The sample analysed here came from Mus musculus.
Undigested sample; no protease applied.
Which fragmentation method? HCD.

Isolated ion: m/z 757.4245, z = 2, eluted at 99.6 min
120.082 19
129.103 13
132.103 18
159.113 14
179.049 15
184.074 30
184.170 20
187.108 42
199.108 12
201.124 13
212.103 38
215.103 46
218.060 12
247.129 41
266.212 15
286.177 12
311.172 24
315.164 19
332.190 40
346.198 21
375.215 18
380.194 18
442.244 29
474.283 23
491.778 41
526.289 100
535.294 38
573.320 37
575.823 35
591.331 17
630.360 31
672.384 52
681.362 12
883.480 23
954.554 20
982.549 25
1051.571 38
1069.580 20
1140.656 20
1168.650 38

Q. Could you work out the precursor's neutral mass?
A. Neutral mass = 2 × (m/z − 1.00728) = 1512.834 Da.

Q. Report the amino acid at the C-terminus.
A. Leucine or isoleucine (L/I).

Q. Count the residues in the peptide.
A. The peptide is 14 residues long.

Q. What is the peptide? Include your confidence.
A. AFRVPTPNVSVVDL, 99%

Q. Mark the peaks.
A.
y1	132.103
y2	247.129
y3	346.198
b3	375.215
b4	474.283
b6	672.384
b8	883.480
b8(2+)	442.244
b9	982.549
b9(2+)	491.778
b10	1069.580
b10(2+)	535.294
b11	1168.650
b10-H2O	1051.571
b10-H2O(2+)	526.289
b11-H2O(2+)	575.823
a9	954.554
a11	1140.656
internal-VS-CO	159.113
internal-VS	187.108
internal-PT	199.108
internal-PN	212.103
internal-VD	215.103
internal-VSV	286.177
internal-PNV	311.172
imm(F)	120.082